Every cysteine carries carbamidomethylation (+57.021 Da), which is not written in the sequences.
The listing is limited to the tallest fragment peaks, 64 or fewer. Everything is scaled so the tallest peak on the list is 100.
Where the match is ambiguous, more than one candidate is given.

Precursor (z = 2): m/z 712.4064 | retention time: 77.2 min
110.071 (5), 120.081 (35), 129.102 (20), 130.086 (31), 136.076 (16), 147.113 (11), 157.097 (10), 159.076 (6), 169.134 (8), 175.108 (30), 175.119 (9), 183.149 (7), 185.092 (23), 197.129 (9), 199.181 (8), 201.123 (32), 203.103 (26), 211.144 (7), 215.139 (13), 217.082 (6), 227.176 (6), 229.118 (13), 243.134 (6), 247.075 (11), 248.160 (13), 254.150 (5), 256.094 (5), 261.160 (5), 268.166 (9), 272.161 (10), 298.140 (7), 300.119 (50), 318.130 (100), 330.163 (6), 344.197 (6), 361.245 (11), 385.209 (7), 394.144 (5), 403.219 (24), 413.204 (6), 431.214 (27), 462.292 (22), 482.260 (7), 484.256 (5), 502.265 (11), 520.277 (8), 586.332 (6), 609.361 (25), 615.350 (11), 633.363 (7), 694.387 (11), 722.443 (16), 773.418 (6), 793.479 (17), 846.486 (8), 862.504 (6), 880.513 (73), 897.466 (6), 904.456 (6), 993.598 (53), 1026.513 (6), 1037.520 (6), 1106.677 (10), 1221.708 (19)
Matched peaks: imm. F (120.081), y1-H2O (129.102), y1-NH3 (130.086), y1 (147.113), internal-SA (159.076), a2 (175.108), b2-H2O (185.092), internal-TL-H2O (197.129), internal-II-CO (199.181), internal-IS (201.123), b2 (203.103), internal-TL (215.139), internal-TD (217.082), internal-II (227.176), internal-DI (229.118), y2 (248.160), internal-ISA-H2O (254.150), internal-IF (261.160), internal-ISA (272.161), b3-H2O (300.119), b3 (318.130), internal-TDI (330.163), y3 (361.245), a4 (403.219), b4-H2O (413.204), b4 (431.214), y4 (462.292), y5 (609.361), y6 (722.443), y7 (793.479), y8-H2O (862.504), y8 (880.513), y9 (993.598), y10 (1106.677), y11 (1221.708)
Interpretation: TTDIISAIFTLTK, 0.99
Molecular formula: C65H110N14O21
Theoretical neutral mass: 1422.7970 Da
Mass error: +0.9 ppm
Matched intensity: 78%
Backbone bonds with an ion: 11 of 12
Measured neutral mass: 1422.798 Da
Stretches of unproven order: none

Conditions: Protease used: trypsin. The instrument in this experiment was Orbitrap Exploris 480; ions were fragmented by HCD.